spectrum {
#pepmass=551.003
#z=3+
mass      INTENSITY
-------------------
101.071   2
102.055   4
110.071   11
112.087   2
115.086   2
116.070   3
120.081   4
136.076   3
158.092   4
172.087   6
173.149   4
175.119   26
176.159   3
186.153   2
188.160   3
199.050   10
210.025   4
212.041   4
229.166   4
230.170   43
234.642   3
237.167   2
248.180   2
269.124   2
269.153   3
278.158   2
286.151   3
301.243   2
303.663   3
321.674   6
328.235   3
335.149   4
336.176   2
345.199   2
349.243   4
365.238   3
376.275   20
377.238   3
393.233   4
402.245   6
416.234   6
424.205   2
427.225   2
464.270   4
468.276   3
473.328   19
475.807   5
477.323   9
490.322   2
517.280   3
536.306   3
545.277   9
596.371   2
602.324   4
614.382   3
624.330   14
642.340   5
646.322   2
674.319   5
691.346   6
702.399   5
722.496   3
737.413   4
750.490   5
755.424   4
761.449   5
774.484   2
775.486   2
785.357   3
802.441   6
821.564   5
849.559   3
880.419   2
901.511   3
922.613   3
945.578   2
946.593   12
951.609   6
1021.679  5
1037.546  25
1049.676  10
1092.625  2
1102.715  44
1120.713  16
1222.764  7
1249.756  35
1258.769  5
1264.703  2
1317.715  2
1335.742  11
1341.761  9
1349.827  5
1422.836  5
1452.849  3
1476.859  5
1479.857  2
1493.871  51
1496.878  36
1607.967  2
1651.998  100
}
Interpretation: (+229.16)-YK(+229.16)VTVAEVQR (confidence 99%)
Mods: a TMT 6/10/11-plex tag on the N-terminus and a TMT 6/10/11-plex tag on K2 | Molecular formula: C69[13C]8H129N17[15N]2O20 | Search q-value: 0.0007 | Measured neutral mass: 1649.987 Da
Peak assignments: imm(Q) = 101.071; imm(E) = 102.055; imm(R-NH3) = 112.087; imm(Y) = 136.076; y1-NH3 = 158.092; y1 = 175.119; whole tag = 230.170; y2-NH3 = 286.151; a1 = 365.238; b1 = 393.233; y3 = 402.245; b4^2 = 475.807; y5 = 602.324; a2 = 722.496; b2 = 750.490; y7 = 802.441; a3 = 821.564; b3 = 849.559; y8 = 901.511; a5 = 1021.679; b5 = 1049.676; b6 = 1120.713; b7 = 1249.756; y9 = 1258.769

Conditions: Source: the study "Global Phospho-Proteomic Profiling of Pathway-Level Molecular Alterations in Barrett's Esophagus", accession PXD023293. The sample analysed here came from Homo sapiens. Experimental condition: material: esophageal biopsy; multiplexed: Barrett's esophagus, paired adjacent normal and non-Barrett's control biopsies. The proteins underwent trypsin digestion. Tandem mass spectra were obtained on Q Exactive HF-X. Fragment m/z values are singly charged equivalents where a charge could be assigned, and as recorded otherwise.